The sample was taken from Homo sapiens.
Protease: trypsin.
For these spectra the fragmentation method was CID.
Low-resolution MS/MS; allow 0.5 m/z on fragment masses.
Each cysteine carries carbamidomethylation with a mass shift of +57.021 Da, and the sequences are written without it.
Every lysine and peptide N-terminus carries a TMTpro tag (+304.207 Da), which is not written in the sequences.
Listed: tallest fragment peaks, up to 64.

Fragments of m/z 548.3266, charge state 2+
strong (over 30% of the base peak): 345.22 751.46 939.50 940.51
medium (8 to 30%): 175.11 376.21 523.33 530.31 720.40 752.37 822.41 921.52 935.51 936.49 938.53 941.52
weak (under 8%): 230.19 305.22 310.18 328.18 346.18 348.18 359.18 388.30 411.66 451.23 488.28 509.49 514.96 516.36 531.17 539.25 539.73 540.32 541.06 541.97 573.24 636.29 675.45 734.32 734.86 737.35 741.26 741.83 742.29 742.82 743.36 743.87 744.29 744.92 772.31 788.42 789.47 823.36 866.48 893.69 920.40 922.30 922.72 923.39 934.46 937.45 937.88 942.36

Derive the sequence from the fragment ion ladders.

Precursor m/z 548.3266, charge 2+, neutral mass 1094.639 Da.

From the C-terminus, the y series, with water plus one proton (19.018) as its origin:
y1 175.11: +156.09 = R
y3 345.22: +170.11 = a gap consistent with A + V, or G + L/I
y5 573.24: +228.02 = a gap consistent with D + L/I, or E + V, or M + P, or N + N
y6 720.40: +147.16 = F
Subtract the last y ion from the whole peptide (MH+): 375.25 = A with the terminal +304.21

The b ions, taken from the N-terminus, build up from a proton (1.007):
b1 376.21: +375.20 = A with the terminal +304.21
b2 523.33: +147.12 = F
b4 751.46: +228.13 = a gap consistent with D + L/I, or E + V, or M + P, or N + N
b5 822.41: +70.95 = A
b6 921.52: +99.11 = V
The whole peptide (MH+ - H2O) lies 156.12 above the last b ion, matching R

Combined: AF(228.13 Da)AVR. These steps give only the mass of each gap.

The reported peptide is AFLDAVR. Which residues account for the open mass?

228.13: LD, 228.111 by calculation
Peptide mass: 1094.641 Da (calculated).

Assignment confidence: confident
Labelled peaks: 751.46 = b4, 345.22 = y3, 921.52 = b6, 822.41 = b5, 752.37 = b4 iso1, 720.40 = y6, 175.11 = y1, 376.21 = b1, 523.33 = b2, 823.36 = b5 iso1, 328.18 = y3-17, 573.24 = y5, 348.18 = a1